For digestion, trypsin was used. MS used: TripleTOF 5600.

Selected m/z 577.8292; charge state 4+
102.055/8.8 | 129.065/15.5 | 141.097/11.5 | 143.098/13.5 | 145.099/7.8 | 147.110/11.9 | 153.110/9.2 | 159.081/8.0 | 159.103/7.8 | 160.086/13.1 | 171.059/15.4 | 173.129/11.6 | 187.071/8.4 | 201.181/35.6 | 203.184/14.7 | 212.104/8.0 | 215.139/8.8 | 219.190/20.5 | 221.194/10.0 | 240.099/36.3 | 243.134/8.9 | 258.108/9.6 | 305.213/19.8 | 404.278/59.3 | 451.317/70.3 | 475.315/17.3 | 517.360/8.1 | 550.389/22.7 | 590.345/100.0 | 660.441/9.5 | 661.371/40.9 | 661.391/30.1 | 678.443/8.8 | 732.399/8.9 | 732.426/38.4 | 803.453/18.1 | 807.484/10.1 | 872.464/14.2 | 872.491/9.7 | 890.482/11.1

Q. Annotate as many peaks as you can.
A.
451.317  y1 +K[iTRAQ8plex]
550.389  y2 +V
678.443  y3 +Q
807.484  y4 +E
404.278  b1 +[iTRAQ8plex]-V
475.315  b2 +A
590.345  b3 +D
661.391  b4 +A
732.426  b5 +A
803.453  b6 +A
890.482  b7 +S
872.491  b7-H2O
187.071  int AD
215.139  int LE-CO
240.099  int EQ-H2O
243.134  int LE
258.108  int EQ
102.055  imm E
305.213  cleaved tag

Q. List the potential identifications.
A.
1) [iTRAQ8plex]-VADAAASLEQQLEQVK[iTRAQ8plex]	0.99

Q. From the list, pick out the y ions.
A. y1, y2, y3 and y4.

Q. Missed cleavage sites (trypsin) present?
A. No, none.

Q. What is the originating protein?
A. Golgin subfamily A member 3 (Golga3, P55937), residues 683 to 698.

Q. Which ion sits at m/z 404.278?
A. The signal at m/z 404.278 is annotated b1: the first residue (V), charge 1+.